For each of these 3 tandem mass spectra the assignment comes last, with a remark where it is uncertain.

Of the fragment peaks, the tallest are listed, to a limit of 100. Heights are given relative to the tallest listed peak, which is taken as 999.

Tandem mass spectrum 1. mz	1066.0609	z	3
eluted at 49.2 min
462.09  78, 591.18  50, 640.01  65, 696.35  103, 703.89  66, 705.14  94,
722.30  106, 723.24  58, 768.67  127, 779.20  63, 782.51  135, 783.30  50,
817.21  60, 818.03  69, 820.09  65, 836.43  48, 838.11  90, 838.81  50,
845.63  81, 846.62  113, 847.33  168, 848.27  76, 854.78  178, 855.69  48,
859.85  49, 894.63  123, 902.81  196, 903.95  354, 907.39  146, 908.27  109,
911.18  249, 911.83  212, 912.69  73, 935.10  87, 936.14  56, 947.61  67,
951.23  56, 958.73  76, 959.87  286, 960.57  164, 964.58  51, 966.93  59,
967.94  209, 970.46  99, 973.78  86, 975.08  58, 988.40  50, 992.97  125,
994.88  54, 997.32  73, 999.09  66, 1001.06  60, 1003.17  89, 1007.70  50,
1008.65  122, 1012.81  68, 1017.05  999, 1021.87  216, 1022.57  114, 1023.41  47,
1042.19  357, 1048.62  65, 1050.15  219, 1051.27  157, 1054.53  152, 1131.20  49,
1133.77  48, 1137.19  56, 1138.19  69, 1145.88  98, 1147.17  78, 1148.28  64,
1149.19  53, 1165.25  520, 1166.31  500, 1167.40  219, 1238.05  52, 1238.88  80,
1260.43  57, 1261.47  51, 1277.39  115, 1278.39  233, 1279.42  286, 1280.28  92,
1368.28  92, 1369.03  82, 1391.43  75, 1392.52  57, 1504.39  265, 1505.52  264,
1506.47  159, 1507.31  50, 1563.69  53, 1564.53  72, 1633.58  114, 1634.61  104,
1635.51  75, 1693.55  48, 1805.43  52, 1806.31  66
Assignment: [+229.1629]-M[+15.9949]ESEGGADDS[+79.9663]AEEGDLLDDDDNEDRGD
ID confidence: very strong
Next best: none
Monoisotopic mass: 3195.1670 Da | Bonds covered: 16 of 26 | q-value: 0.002 | Termini: one end was not made by the enzyme | Order not shown by the fragments: M1-E4, G6-A7, D8-A11, D24-D27
Peak assignments:
| m/z | ion |
|---|---|
| 462.09 | y4 |
| 591.18 | y5 |
| 705.14 | y6 |
| 820.09 | y7 |
| 935.10 | y8 |
| 1050.15 | y9 |
| 1165.25 | y10 |
| 1278.39 | y11 |
| 1391.43 | y12 |
| 696.35 | y12++ |
| 782.51 | y14++ |
| 846.62 | y15++ |
| 911.83 | y16++ |
| 1145.88 | y20++ |
| 722.30 | b4 |
| 779.20 | b5 |
| 907.39 | b7 |
| 1504.39 | b12 |
| 1633.58 | b13 |
| 817.21 | b13++ |
| 845.63 | b14++ |
| 1805.43 | b15 |
| 959.87 | b16++ |
| 1368.28 | b23++ |
| 1260.43 | y11-H2O |
| 1277.39 | b11-H3PO4 |
| 768.67 | b13-H3PO4++ |
| 723.24 | b4 13C |
| 908.27 | b7 13C |
| 936.14 | y8 13C |
| 1051.27 | y9 13C |
| 1261.47 | y11-H2O 13C |
| 1392.52 | y12 13C |
| 1505.52 | b12 13C |
| 1634.61 | b13 13C |
| 1806.31 | b15 13C |

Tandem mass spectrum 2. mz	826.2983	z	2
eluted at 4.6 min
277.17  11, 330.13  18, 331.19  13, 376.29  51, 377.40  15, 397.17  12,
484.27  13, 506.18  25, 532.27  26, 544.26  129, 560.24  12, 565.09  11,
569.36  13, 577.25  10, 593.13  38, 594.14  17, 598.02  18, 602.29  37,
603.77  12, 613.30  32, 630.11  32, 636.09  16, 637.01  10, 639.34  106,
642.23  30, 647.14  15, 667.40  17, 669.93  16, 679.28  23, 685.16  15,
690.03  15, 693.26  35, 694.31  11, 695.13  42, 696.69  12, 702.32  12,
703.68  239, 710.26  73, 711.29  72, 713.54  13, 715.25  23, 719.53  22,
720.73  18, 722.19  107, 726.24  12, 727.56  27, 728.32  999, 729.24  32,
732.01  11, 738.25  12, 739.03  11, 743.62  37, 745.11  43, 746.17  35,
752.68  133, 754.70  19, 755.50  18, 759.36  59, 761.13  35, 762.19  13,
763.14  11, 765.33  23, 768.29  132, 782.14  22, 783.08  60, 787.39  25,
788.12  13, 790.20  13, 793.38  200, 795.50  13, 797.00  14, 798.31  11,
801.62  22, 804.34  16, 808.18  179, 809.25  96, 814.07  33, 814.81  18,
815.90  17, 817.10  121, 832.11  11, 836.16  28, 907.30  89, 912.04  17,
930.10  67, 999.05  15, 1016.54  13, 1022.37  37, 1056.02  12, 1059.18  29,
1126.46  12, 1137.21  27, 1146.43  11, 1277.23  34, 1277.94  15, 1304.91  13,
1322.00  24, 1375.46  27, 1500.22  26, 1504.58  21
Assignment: [+229.1629]-M[+15.9949]ESEGGADDS[+79.9663]AEE
ID confidence: very strong
Next best: none
Monoisotopic mass: 1650.5807 Da | Bonds covered: 9 of 12 | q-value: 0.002 | Termini: one end was not made by the enzyme | Order not shown by the fragments: M1-E2, S10-A11
Peak assignments:
| m/z | ion |
|---|---|
| 630.11 | y5 |
| 745.11 | y6 |
| 930.10 | y9 |
| 1059.18 | y10 |
| 506.18 | b2 |
| 593.13 | b3 |
| 722.19 | b4 |
| 836.16 | b6 |
| 907.30 | b7 |
| 1022.37 | b8 |
| 1137.21 | b9 |
| 1375.46 | b11 |
| 1504.58 | b12 |
| 532.27 | y5-H3PO4 |
| 647.14 | y6-H3PO4 |
| 761.13 | b5-H2O |
| 808.18 | a6 |
| 817.10 | p-H2O++ |
| 594.14 | b3 13C |
| 762.19 | b5-H2O 13C |

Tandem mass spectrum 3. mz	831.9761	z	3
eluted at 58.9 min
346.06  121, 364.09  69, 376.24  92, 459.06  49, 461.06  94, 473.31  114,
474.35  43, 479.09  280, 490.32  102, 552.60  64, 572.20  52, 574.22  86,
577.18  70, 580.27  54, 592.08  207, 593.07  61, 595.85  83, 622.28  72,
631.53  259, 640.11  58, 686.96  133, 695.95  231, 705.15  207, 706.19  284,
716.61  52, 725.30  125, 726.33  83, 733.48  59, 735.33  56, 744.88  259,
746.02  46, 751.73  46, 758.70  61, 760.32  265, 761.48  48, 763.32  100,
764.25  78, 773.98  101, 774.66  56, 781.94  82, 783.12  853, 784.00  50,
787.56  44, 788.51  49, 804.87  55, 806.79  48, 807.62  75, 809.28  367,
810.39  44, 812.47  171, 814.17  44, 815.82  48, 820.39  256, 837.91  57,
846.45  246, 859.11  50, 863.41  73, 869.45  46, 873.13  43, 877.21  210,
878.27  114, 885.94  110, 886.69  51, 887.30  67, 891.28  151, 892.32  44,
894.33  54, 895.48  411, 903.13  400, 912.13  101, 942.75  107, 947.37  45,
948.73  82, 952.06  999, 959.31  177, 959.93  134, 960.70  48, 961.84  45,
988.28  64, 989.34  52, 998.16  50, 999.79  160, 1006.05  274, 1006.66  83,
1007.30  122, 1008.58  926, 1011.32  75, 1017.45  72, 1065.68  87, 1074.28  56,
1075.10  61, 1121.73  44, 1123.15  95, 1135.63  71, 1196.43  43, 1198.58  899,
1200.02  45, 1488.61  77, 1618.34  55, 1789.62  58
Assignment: [+229.1629]-MESEGGADDS[+79.9663]AEEGDLLDDDD
ID confidence: weak
Next best: [+229.1629]-MES[+79.9663]EGGADDSAEEGDLLDDDD [weak]
Same sequence; the site is what is uncertain.
Peak assignments for the leading candidate:
| m/z | ion |
|---|---|
| 364.09 | y3 |
| 479.09 | y4 |
| 592.08 | y5 |
| 705.15 | y6 |
| 877.21 | y8 |
| 490.32 | b2 |
| 577.18 | b3 |
| 706.19 | b4 |
| 763.32 | b5 |
| 891.28 | b7 |
| 744.88 | b12++ |
| 809.28 | b13++ |
| 1789.62 | b15 |
| 895.48 | b15++ |
| 952.06 | b16++ |
| 1008.58 | b17++ |
| 1065.68 | b18++ |
| 1123.15 | b19++ |
| 346.06 | y3-H2O |
| 461.06 | y4-H2O |
| 574.22 | y5-H2O |
| 859.11 | y8-H2O |
| 595.85 | b10-H3PO4++ |
| 631.53 | b11-H3PO4++ |
| 695.95 | b12-H3PO4++ |
| 760.32 | b13-H3PO4++ |
| 846.45 | b15-H3PO4++ |
| 903.13 | b16-H3PO4++ |
| 942.75 | b16-H2O++ |
| 959.31 | b17-H3PO4++ |
| 1074.28 | b19-H3PO4++ |
| 820.39 | b6 or y7 |
| 1006.05 | y9 or b8 |
| 593.07 | y5 13C |
| 878.27 | y8 13C |
| 892.32 | b7 13C |

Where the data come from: Species of origin: Homo sapiens. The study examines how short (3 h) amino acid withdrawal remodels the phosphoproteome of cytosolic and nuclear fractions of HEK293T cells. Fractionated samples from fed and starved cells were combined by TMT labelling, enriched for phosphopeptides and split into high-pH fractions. Proteolytic enzyme: trypsin. Precursors were fragmented using CID; instrument: Orbitrap Fusion Lumos. Fragment m/z values are accurate only to about 0.5.